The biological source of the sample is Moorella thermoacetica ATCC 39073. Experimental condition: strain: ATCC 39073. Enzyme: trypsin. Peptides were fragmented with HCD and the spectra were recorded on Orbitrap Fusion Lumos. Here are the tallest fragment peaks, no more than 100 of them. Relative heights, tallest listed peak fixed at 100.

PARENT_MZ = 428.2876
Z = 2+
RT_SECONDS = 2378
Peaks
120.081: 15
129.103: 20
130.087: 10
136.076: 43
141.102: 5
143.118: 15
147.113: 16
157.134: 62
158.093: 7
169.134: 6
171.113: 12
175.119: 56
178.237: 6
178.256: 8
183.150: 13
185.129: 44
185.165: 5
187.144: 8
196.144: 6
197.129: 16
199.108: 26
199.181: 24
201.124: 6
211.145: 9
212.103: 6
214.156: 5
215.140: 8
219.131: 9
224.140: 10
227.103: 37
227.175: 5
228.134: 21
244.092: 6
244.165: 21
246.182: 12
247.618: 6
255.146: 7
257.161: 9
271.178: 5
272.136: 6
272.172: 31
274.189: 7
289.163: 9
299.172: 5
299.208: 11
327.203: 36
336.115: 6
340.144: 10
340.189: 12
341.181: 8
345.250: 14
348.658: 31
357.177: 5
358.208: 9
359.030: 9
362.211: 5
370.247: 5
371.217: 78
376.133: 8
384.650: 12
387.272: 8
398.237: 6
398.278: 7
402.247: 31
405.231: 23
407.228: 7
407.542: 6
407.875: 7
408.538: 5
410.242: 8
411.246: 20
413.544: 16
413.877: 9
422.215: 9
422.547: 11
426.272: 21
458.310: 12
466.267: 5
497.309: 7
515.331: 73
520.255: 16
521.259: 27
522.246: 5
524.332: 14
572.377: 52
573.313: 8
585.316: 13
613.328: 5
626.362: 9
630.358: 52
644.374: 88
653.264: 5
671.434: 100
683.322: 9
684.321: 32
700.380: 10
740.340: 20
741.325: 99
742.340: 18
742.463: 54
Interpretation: LAVGAVVVK
How sure: high, 98%
Not ruled out: n/a
Theoretical neutral mass: 854.5589 Da
Share of listed intensity explained: 12%
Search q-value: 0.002
What each peak is: 129.103 y1-H2O+ | 130.087 y1-NH3+ | 147.113 y1+ | 157.134 a2+ | 185.129 b2+ | 246.182 y2+ | 345.250 y3+ | 572.377 y6+
Looks chimeric with: LPEIINR, 2+, precursor 427.76. Ions: 175.119 y1+ | 211.145 b2+ | 289.163 y2+ | 340.189 b3+ | 402.247 y3+ | 515.331 y4+ | 644.374 y5+